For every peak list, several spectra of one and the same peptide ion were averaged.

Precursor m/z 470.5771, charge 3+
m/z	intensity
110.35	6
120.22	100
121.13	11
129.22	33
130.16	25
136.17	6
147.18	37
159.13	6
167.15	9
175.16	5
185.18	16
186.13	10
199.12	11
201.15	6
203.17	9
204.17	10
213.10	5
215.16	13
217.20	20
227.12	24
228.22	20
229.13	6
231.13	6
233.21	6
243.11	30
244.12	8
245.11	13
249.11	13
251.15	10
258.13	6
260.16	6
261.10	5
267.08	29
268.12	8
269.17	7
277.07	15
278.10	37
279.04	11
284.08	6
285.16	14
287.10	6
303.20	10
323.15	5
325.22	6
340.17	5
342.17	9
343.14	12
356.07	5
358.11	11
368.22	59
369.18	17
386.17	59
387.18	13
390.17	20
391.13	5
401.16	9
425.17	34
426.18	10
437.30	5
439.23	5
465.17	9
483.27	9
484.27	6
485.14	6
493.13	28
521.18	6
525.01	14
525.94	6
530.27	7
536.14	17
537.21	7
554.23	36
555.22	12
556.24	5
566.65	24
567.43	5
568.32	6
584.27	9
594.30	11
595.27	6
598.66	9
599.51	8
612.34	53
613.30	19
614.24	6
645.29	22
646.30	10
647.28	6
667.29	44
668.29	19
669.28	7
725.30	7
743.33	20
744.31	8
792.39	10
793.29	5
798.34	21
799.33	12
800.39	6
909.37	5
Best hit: KGVTPEMLEFMK (almost certain)
Calculated mass: 1408.7094 Da | Matched intensity: 48% | Bond coverage: 9 of 11 | Residues whose order the peaks leave open: K1-V3
Peak labels: 147.18 = y1, 278.10 = y2, 425.17 = y3, 213.10 = y3++, 554.23 = y4, 667.29 = y5, 798.34 = y6, 285.16 = b3, 386.17 = b4, 483.27 = b5, 612.34 = b6, 743.33 = b7, 493.13 = b9++, 566.65 = b10++, 909.37 = y7-H2O, 368.22 = b4-H2O, 594.30 = b6-H2O, 725.30 = b7-H2O, 120.22 = F immonium, 387.18 = b4 13C, 426.18 = y3 13C, 555.22 = y4 13C, 613.30 = b6 13C, 668.29 = y5 13C, 744.31 = b7 13C, 799.33 = y6 13C

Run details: Sample origin: Zea mays. Spectra were acquired by HCD fragmentation. MS2 resolution: low (0.5 m/z tolerance).